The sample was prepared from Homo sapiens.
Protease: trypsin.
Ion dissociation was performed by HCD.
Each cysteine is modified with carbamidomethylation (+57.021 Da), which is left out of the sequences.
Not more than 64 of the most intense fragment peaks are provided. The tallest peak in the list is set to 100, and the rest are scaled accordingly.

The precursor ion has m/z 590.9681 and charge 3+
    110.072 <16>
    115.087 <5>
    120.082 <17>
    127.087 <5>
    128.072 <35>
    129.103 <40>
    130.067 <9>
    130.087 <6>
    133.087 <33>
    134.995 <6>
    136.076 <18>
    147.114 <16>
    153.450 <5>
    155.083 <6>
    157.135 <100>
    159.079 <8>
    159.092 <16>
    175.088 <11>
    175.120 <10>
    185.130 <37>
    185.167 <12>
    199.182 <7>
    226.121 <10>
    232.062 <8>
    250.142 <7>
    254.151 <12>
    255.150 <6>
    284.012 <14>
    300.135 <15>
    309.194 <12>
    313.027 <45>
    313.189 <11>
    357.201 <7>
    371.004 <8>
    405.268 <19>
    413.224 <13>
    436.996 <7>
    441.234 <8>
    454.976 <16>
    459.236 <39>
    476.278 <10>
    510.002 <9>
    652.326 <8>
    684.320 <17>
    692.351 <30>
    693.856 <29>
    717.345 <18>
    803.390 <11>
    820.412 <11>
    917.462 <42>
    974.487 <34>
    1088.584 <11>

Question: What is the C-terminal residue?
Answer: Lysine, i.e. K.

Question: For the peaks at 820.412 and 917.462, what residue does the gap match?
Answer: The interval measures 97.050 and matches proline (P), residue mass 97.053.

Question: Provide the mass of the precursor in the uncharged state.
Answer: 1769.882 Da, found by subtracting 1.00728 from the m/z and multiplying the difference by 3.

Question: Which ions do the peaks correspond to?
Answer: 147.114 [y1 +K], 476.278 [y4 +ESI], 692.351 [y6 +TD], 820.412 [y7 +Q], 917.462 [y8 +P], 459.236 [y8^2], 974.487 [y9 +G], 254.151 [b3 +VGP], 684.320 [b6 +M(+15.99)PW], 130.087 [y1-17], 803.390 [y7-17], 129.103 [a2], 159.092 [imm W]

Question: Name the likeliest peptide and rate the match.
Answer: VGPM(+15.99)PWLGPQTDESIK (95%)